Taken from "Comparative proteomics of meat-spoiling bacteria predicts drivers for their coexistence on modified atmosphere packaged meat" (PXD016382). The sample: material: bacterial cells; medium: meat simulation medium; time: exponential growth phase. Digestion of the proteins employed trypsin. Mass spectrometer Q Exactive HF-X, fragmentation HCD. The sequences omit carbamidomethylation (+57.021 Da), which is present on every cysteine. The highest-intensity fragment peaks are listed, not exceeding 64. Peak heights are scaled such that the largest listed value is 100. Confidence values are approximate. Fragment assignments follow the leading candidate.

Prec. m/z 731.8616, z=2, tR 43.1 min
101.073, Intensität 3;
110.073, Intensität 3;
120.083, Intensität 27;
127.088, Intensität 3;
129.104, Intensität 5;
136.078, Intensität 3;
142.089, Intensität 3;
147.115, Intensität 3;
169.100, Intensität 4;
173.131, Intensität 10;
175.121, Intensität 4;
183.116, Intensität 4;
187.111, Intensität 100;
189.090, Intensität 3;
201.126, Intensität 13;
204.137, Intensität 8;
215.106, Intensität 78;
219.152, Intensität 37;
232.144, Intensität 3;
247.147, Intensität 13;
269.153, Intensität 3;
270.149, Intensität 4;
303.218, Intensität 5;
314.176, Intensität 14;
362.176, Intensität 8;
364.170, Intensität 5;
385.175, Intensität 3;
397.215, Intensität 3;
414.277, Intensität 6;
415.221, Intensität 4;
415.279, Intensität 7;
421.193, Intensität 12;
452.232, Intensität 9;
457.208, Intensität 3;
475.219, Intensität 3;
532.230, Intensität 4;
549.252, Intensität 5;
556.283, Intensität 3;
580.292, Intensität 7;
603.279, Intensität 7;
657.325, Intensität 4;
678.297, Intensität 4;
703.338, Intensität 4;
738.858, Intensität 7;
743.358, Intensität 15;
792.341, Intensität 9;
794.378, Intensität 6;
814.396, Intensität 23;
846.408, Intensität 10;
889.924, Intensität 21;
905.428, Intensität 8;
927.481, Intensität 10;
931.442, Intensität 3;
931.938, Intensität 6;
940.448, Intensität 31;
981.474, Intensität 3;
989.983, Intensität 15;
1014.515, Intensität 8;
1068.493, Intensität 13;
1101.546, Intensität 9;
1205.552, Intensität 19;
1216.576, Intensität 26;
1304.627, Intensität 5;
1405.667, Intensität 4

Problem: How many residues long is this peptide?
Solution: The peptide has 13 residues.

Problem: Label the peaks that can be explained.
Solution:
175.121: y1
232.144: y2
452.232: y4
580.292: y5
743.358: y6
814.396: y7
927.481: y8
1014.515: y9
1101.546: y10
1216.576: y11
247.147: b2
362.176: b3
219.152: a2
101.073: imm(Q)
120.083: imm(F)
136.078: imm(Y)

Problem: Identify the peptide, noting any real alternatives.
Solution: {"FVDSSLAYQGYGR": "secure, 99%"}